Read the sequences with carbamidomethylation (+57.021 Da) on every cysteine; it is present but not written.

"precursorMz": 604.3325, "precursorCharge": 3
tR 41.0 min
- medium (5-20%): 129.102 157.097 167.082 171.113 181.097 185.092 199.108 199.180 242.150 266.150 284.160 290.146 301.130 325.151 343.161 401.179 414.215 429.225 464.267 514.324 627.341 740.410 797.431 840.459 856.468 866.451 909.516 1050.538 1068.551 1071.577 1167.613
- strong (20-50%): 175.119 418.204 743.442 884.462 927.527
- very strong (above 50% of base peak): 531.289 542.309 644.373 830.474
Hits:
1. KGGWLPTGSPSVILQDR (99%)
Mods: none
Molecular formula: C81H131N23O24
Calculated monoisotopic mass: 1809.9737 Da
Mass error: +1.1 ppm
Intensity explained: 94%
Precursor neutral mass: 1809.976 Da
Peak identities: {"y1": 175.12, "y2": 290.15, "y3": 418.20, "y4": 531.29, "y4^2+": 266.15, "y5": 644.37, "y6": 743.44, "y7": 830.47, "y8": 927.53, "y8^2+": 464.27, "y10": 1071.58, "b4": 429.23, "b5": 542.31, "b7": 740.41, "b8": 797.43, "b9": 884.46, "b11": 1068.55, "b12": 1167.61, "y3-NH3": 401.18, "y5-NH3": 627.34, "y8-H2O": 909.52, "b9-H2O": 866.45, "b11-H2O": 1050.54, "a9": 856.47, "SP-CO internal": 157.10, "SP-H2O internal": 167.08, "PT-CO internal": 171.11, "PT-H2O internal": 181.10, "SP internal": 185.09, "PT internal": 199.11, "LQ internal": 242.15, "PSV internal": 284.16, "GGW internal": 301.13, "PTGS internal": 343.16, "GGWL internal": 414.22}

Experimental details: The sample: run type: standard. The technique used to fragment the peptides was HCD. Sample: chemically synthesised peptides.